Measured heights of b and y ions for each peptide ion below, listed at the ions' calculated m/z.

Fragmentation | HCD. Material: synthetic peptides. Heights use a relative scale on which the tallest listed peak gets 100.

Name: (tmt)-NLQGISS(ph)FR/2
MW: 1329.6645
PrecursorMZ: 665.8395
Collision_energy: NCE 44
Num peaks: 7
175.119 83 y1+
322.187 34 y2+
344.213 100 b1+
457.297 46 b2+
585.356 53 b3+
642.377 77 b4+
755.461 13 b5+

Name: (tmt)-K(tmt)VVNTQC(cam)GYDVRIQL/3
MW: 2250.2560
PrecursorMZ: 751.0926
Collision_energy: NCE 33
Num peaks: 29
132.102 1 y1+
260.160 4 y2+
294.218 12 b1++
343.752 20 b2++
373.245 1 y3+
393.286 29 b3++
450.308 28 b4++
500.831 20 b5++
529.346 6 y4+
564.861 35 b6++
587.428 7 b1+
628.414 100 y5+
644.876 18 b7++
673.387 14 b8++
686.497 3 b2+
743.441 8 y6+
754.918 5 b9++
785.565 6 b3+
812.432 65 b10++
861.966 3 b11++
899.608 6 b4+
906.504 4 y7+
963.526 13 y8+
1000.656 3 b5+
1123.556 14 y9+
1128.714 3 b6+
1251.615 4 y10+
1352.663 2 y11+
1466.706 5 y12+

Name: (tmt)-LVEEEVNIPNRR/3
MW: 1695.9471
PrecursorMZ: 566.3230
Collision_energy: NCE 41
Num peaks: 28
166.114 2 y2++
175.119 73 y1+
223.135 1 y3++
271.662 27 y4++
328.204 9 y5++
331.220 4 y2+
343.254 40 b1+
385.225 11 y6++
434.759 29 y7++
442.323 45 b2+
445.263 3 y3+
499.281 15 y8++
542.316 39 y4+
563.802 11 y9++
571.365 64 b3+
628.323 6 y10++
655.400 5 y5+
677.857 14 y11++
700.408 79 b4+
769.443 7 y6+
829.450 100 b5+
868.511 3 y7+
928.519 22 b6+
997.554 4 y8+
1042.562 21 b7+
1126.596 2 y9+
1155.646 1 b8+
1255.639 2 y10+

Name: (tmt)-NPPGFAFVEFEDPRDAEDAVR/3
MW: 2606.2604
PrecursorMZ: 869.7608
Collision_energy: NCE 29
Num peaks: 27
175.119 7 y1+
344.213 18 b1+
345.224 15 y3+
441.266 2 b2+
460.251 3 y4+
514.760 100 y9++
572.273 1 y10++
595.340 1 b4+
660.331 4 y6+
710.329 3 y12++
742.409 2 b5+
775.358 3 y7+
813.446 4 b6+
960.514 4 b7+
974.476 2 b15++
1028.512 8 y9+
1035.482 1 y18++
1059.583 2 b8+
1074.515 1 b17++
1084.008 2 y19++
1132.029 5 b18++
1132.535 16 y20++
1167.547 1 b19++
1188.625 3 b9+
1217.082 2 b20++
1464.736 1 b11+
1579.763 19 b12+

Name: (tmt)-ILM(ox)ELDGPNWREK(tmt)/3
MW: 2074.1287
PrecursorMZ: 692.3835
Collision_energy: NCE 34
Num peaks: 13
343.254 9 b1+
376.276 5 y1+
424.253 1 y4++
456.338 5 b2+
505.318 4 y2+
529.801 1 y6++
558.312 100 y7++
672.367 4 y9++
732.416 2 b4+
736.888 1 y10++
866.948 1 y12++
960.527 16 b6+
961.542 8 y5+

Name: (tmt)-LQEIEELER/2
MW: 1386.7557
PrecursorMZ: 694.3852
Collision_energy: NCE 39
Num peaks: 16
175.119 100 y1+
304.162 7 y2+
343.254 39 b1+
417.246 31 y3+
471.313 22 b2+
546.288 22 y4+
600.355 42 b3+
675.331 7 y5+
713.440 23 b4+
788.415 14 y6+
842.482 27 b5+
917.457 8 y7+
971.525 38 b6+
1045.516 18 y8+
1084.609 9 b7+
1213.651 12 b8+

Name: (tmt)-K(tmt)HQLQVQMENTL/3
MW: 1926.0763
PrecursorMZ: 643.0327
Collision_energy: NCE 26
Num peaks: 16
132.102 5 y1+
233.150 24 y2+
347.193 3 y3+
362.747 3 b2++
426.776 5 b3++
483.318 9 b4++
547.348 30 b5++
587.428 2 b1+
596.882 43 b6++
607.276 1 y5+
660.911 100 b7++
724.487 1 b2+
726.432 46 b8++
790.953 83 b9++
847.974 47 b10++
898.498 7 b11++

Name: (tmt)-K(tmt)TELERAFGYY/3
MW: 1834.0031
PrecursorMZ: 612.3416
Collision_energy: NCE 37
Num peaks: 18
182.081 87 y1+
294.218 33 b1++
344.742 10 b2++
345.145 33 y2+
409.263 83 b3++
465.805 47 b4++
530.326 100 b5++
608.377 17 b6++
643.895 7 b7++
717.429 20 b8++
745.940 63 b9++
776.373 40 y6+
827.472 30 b10++
905.415 17 y7+
1018.499 50 y8+
1059.645 13 b5+
1147.542 23 y9+
1248.589 60 y10+

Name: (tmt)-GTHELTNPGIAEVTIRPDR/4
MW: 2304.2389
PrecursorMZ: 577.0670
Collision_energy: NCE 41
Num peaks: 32
175.119 38 y1+
263.153 60 b3++
287.192 4 b1+
327.674 100 b4++
329.186 2 y8+++
379.219 2 y6++
384.216 20 b5++
387.199 13 y3+
388.239 23 b2+
428.754 13 y7++
434.740 4 b6++
441.917 3 y12+++
491.761 5 b7++
493.275 5 y8++
525.298 51 b3+
528.793 22 y9++
540.288 1 b8++
543.300 1 y4+
585.336 12 y10++
613.846 29 y11++
640.356 4 b16+++
654.341 31 b4+
662.373 58 y12++
719.394 8 y13++
725.380 2 b12++
767.425 6 b5+
769.918 6 y14++
826.460 2 y15++
856.500 1 y7+
868.473 2 b6+
982.516 2 b7+
1056.580 2 y9+

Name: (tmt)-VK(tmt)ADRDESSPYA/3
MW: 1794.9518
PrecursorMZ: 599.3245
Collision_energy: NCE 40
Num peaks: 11
253.118 45 y2+
329.239 22 b1+
350.171 73 y3+
436.784 75 b4++
572.348 43 b6++
636.869 30 b7++
680.385 58 b8++
723.901 100 b9++
734.367 11 y11++
872.561 20 b4+
924.406 21 y8+

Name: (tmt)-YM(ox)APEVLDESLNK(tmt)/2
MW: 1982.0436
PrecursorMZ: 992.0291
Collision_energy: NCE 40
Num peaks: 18
376.276 51 y1+
393.234 100 b1+
490.319 47 y2+
540.269 35 b2+
603.403 21 y3+
611.306 11 b3+
690.435 31 y4+
708.359 2 b4+
819.477 30 y5+
837.401 9 b5+
934.504 16 y6+
936.470 4 b6+
1047.588 12 y7+
1146.657 6 y8+
1164.581 2 b8+
1275.699 2 y9+
1372.752 12 y10+
1443.789 3 y11+